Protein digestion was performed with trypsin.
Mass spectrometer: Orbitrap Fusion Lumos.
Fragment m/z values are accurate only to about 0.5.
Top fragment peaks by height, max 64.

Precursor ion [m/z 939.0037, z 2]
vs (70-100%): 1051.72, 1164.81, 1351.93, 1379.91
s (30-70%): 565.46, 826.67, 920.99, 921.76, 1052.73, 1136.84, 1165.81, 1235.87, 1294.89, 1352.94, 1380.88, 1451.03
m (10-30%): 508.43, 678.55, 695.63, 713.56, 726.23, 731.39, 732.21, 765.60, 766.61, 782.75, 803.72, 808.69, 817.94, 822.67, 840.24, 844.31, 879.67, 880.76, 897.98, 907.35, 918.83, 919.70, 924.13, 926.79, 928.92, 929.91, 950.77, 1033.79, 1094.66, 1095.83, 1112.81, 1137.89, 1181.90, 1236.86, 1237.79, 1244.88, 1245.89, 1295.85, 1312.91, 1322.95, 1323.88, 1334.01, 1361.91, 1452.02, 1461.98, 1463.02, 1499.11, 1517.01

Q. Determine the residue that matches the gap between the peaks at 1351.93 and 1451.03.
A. Observed difference: 99.10. Matching residue: valine (V). Residue mass: 99.07.

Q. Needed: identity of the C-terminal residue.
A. Lysine, K.

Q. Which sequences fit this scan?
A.
#1 EIAIVGGTGEFSLVQGTAK | 99%

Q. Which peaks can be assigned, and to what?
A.
y_8+ 803.72
y_9+ +F 950.77
y_11+ +GE 1136.84
y_12+ +T 1237.79
y_13+ +G 1294.89
y_14+ +G 1351.93
y_15+ +V 1451.03
y_15++ 726.23
y_16++ +I 782.75
b_5-H2O+ 508.43
b_6-H2O+ 565.46
a_8+ 713.56
y_11+ M+1 1137.89
y_13+ M+1 1295.85
y_14+ M+1 1352.94
y_15+ M+1 1452.02

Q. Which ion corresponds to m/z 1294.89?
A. The peak at m/z 1294.89 belongs to y_13+, i.e. the last 13 residues (GTGEFSLVQGTAK), charge 1+.